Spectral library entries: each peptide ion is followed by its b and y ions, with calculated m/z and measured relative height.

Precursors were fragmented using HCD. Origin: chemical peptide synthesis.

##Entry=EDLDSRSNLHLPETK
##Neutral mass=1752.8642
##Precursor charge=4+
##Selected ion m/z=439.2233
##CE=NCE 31
m/z	relative abundance	assignment
147.113	280	y_1
237.632	60	y_4++
245.077	50	b_2
248.160	850	y_2
294.174	20	y_5++
362.703	120	y_6++
377.203	60	y_3
419.245	20	y_7++
427.902	410	y_11+++
466.244	490	y_12+++
474.256	1000	y_4
476.267	70	y_8++
503.939	160	y_13+++
542.281	70	y_14+++
587.340	370	y_5
641.349	20	y_11++
698.863	80	y_12++
724.399	90	y_6
1030.480	20	b_9
END

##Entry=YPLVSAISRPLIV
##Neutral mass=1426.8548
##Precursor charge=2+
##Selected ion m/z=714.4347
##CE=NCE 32
m/z	relative abundance	assignment
231.170	40	y_2
261.123	350	b_2
374.207	340	b_3
441.307	50	y_4
473.276	180	b_4
494.285	20	b_9++
560.308	40	b_5
597.408	50	y_5
599.353	50	b_11++
631.345	40	b_6
632.903	120	y_12++
655.895	50	b_12++
684.440	200	y_6
744.429	20	b_7
797.524	180	y_7
868.561	240	y_8
955.594	1000	y_9
987.562	40	b_9
1054.662	490	y_10
1167.746	290	y_11
1197.699	20	b_11
1264.799	40	y_12
END

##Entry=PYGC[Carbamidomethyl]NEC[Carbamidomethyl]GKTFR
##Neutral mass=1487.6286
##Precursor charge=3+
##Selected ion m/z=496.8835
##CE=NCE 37
m/z	relative abundance	assignment
175.119	583	y_1
261.123	188	b_2
276.169	10	y_4++
304.679	42	y_5++
318.145	125	b_3
322.187	365	y_2
384.695	198	y_6++
423.235	1000	y_3
449.216	73	y_7++
478.175	104	b_4
506.237	177	y_8++
551.330	219	y_4
586.253	208	y_9++
592.218	83	b_5
608.352	948	y_5
614.763	406	y_10++
696.295	146	y_11++
721.261	31	b_6
768.382	844	y_6
897.425	375	y_7
1011.468	500	y_8
1171.498	73	y_9
1228.520	115	y_10
END

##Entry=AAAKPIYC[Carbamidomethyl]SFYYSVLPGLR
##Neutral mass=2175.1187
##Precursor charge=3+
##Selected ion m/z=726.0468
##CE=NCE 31
m/z	relative abundance	assignment
143.081	44	b_2
175.119	222	y_1
214.119	22	b_3
221.642	78	y_4++
342.214	22	b_4
345.224	33	y_3
358.211	44	b_7++
438.226	44	b_8++
442.277	989	y_4
452.766	33	y_8++
481.742	44	b_9++
552.350	100	b_6
555.276	44	b_10++
555.361	667	y_5
636.808	33	b_11++
654.430	411	y_6
715.414	144	b_7
741.462	1000	y_7
875.444	100	b_8
904.525	933	y_8
917.963	33	y_15++
962.476	233	b_9
1067.588	378	y_9
1109.545	333	b_10
1214.657	67	y_10
1272.608	144	b_11
1301.689	33	y_11
END

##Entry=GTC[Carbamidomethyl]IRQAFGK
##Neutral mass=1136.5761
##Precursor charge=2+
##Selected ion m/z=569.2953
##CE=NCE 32
m/z	relative abundance	assignment
147.113	413	y_1
159.076	127	b_2
204.134	1000	y_2
319.107	143	b_3
351.203	381	y_3
358.679	32	b_6++
394.198	63	b_7++
422.240	63	y_4
490.261	381	y_8++
496.243	32	b_9++
540.785	190	y_9++
550.298	48	y_5
706.399	222	y_6
787.388	428	b_7
819.484	159	y_7
934.456	524	b_8
979.514	206	y_8
991.478	381	b_9
END

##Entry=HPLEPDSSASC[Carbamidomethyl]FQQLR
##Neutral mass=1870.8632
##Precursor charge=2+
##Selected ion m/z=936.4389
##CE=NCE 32
m/z	relative abundance	assignment
175.119	90	y_1
235.119	950	b_2
288.203	30	y_2
348.203	80	b_3
416.262	40	y_3
477.246	200	b_4
544.320	40	y_4
689.325	30	b_6
691.389	50	y_5
698.320	130	y_12++
762.841	20	y_13++
851.419	60	y_6
867.909	170	y_15++
934.427	10	b_9
938.451	100	y_7
1009.488	90	y_8
1096.520	80	y_9
1183.552	390	y_10
1298.579	70	y_11
1395.632	1000	y_12
1524.675	450	y_13
1637.759	340	y_14
1734.812	110	y_15
END